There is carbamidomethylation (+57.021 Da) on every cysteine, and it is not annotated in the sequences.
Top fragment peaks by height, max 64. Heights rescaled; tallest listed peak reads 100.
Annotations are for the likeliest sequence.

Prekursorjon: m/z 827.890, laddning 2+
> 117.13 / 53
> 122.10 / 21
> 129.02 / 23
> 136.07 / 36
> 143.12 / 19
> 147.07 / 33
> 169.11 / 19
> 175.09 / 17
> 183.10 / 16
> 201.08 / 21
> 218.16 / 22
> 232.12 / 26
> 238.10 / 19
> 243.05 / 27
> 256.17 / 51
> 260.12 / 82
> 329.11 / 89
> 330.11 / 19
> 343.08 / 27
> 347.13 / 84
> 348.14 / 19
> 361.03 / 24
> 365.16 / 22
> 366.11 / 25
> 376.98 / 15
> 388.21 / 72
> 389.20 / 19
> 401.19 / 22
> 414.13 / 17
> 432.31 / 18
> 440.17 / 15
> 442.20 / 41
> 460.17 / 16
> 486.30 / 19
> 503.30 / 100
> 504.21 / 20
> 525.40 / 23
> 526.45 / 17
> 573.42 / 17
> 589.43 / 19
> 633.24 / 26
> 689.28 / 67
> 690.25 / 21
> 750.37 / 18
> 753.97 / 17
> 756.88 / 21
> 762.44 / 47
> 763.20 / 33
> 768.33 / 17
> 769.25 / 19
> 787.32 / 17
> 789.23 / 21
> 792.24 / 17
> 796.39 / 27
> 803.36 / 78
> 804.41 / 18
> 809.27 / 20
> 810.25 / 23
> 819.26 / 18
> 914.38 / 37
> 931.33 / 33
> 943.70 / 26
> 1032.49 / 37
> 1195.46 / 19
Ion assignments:
- 147.07: y1+ +K
- 218.16: y2+ +A
- 388.21: y4+ +GL
- 503.30: y5+ +N[+0.9840]
- 689.28: y7+ +GE
- 803.36: y8+ +N
- 931.33: y9+ +Q
- 1032.49: y10+ +T
- 1195.46: y11+ +Y
- 260.12: b2+ +VC
- 347.13: b3+ +S
- 460.17: b4+ +I
- 129.02: y1-H2O+
- 201.08: y2-NH3+
- 486.30: y5-NH3+
- 914.38: y9-NH3+
- 329.11: b3-H2O+
- 442.20: b4-H2O+
- 232.12: a2+
- 136.07: imm Y
- 389.20: y4+ M+1
- 504.21: y5+ M+1
- 690.25: y7+ M+1
- 804.41: y8+ M+1
Candidates, best first:
- VCSIYTQNGEN[+0.9840]GLAK (prob. 95%)
Mods: deamidation on N11 | Elemental formula: C69H111N19O26S | Monoisotopic mass: 1653.7668 Da | Matched intensity: 53% | Cleavages seen: 11 of 14 | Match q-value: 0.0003 | Residues whose order the peaks leave open: V1-C2, G9-E10, G12-L13

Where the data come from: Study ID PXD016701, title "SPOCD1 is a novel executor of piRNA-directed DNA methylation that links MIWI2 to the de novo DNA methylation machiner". The origin of the sample is Mus musculus. Sample details: material: foetal testis; time: embryonic day 16.5; genotype: Spocd1 HA-tagged (Spocd1HA/+); treatment: benzonase; extract: anti-HA immunoprecipitation. The sample was digested using trypsin. MS/MS on Orbitrap Fusion Lumos, fragmentation by HCD. Fragment tolerance: 0.5 m/z.